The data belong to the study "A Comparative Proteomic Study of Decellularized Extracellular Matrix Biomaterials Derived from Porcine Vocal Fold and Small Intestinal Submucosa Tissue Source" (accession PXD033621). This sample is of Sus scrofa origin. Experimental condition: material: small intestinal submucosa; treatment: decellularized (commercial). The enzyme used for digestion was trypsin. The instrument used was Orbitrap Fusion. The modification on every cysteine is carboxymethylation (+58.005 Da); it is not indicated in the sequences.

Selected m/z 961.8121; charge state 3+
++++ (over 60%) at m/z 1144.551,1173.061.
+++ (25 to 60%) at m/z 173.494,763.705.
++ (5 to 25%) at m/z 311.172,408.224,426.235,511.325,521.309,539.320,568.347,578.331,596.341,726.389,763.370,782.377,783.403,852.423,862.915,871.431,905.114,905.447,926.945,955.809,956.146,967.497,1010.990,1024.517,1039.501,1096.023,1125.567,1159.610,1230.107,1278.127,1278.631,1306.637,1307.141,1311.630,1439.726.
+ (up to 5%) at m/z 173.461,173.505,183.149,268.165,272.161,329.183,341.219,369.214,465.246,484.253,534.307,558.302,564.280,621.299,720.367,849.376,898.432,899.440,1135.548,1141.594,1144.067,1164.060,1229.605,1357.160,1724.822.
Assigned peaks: 558.302 is y6; 726.389 is y8 +PA; 967.497 is y11 +PSG; 484.253 is y11^2; 1024.517 is y12 +G; 1125.567 is y13 +T; 1311.630 is y15 +GE; 1439.726 is y16 +K; 720.367 is y16^2; 1724.822 is y19 +P[Oxidation]GD; 862.915 is y19^2; 898.432 is y20^2 +A; 926.945 is y21^2 +G; 1010.990 is y23^2 +PA; 1039.501 is y24^2 +G; 1096.023 is y25^2 +P[Oxidation]; 1144.551 is y26^2 +P; 1173.061 is y27^2 +G; 1229.605 is y28^2 +I; 1278.127 is y29^2 +P; 1306.637 is y30^2 +G; 1357.160 is y31^2 +T; 905.114 is y31^3; 272.161 is b3 +GLT; 329.183 is b4 +G; 426.235 is b5 +P; 539.320 is b6 +I; 596.341 is b7 +G; 1159.610 is b14; 1135.548 is y26-H2O^2; 1164.060 is y27-H2O^2; 311.172 is b4-H2O; 408.224 is b5-H2O; 521.309 is b6-H2O; 578.331 is b7-H2O; 1141.594 is b14-H2O; 871.431 is b20-NH3^2; 511.325 is a6; 568.347 is a7; 955.809 is precursor-H2O^3; 956.146 is precursor-NH3^3; 268.165 is internal GPI; 369.214 is internal LTGP; 905.447 is y31^3 iso1; 1230.107 is y28^2 iso1; 1278.631 is y29^2 iso1; 1307.141 is y30^2 iso1
Likeliest peptide: GLTGPIGPP[Oxidation]GPAGAP[Oxidation]GDKGETGPSGPAGPTGAR
Confidence: likely, 75%
Observed mass: 2882.414 Da